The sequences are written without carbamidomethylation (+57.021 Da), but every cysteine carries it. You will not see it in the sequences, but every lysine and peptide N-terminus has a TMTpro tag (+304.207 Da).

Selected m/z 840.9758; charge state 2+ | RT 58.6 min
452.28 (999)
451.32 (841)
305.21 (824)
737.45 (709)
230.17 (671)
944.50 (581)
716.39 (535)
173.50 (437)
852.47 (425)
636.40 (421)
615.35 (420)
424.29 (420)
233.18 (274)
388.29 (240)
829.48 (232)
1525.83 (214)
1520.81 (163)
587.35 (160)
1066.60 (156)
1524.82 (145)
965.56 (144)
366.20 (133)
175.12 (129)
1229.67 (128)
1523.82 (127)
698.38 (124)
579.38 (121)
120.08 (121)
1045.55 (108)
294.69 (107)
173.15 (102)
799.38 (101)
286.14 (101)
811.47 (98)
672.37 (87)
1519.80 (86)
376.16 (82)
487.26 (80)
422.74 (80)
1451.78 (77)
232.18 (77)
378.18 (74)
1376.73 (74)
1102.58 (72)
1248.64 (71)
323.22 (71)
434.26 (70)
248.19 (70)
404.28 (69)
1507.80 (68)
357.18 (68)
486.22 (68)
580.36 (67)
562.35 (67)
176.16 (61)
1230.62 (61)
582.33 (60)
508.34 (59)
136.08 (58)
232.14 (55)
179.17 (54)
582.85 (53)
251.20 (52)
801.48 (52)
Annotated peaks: 451.32 [y1 +K], 579.38 [y2 +Q], 636.40 [y3 +G], 737.45 [y4 +T], 852.47 [y5 +D], 965.56 [y6 +I], 1066.60 [y7 +T], 1229.67 [y8 +Y], 452.28 [b1 +F], 615.35 [b2 +Y], 716.39 [b3 +T], 829.48 [b4 +I], 944.50 [b5 +D], 1045.55 [b6 +T], 1102.58 [b7 +G], 1230.62 [b8 +Q], 562.35 [y2-NH3], 698.38 [b3-H2O], 811.47 [b4-H2O], 424.29 [a1], 587.35 [a2], 801.48 [a4], 120.08 [F immonium], 136.08 [Y immonium], 305.21 [whole tag]
Possible identities:
* FYTIDTGQK	almost certain
Modified residues: only the fixed ones | Chemical formula: C65[13C]14H123N13[15N]4O22 | Matched intensity: 63% | Bond coverage: 8 of 8 | Protein: Oxidation resistance protein 1 (Oxr1, A0A8I6A1T7) | Position in protein: 86-94 | Order not shown by the fragments: none

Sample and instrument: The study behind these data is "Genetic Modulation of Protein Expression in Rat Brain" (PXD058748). The sample derives from Rattus norvegicus. Sample details: material: whole brain. Enzyme used for proteolysis: trypsin. Precursors were fragmented using HCD; instrument: Orbitrap Fusion.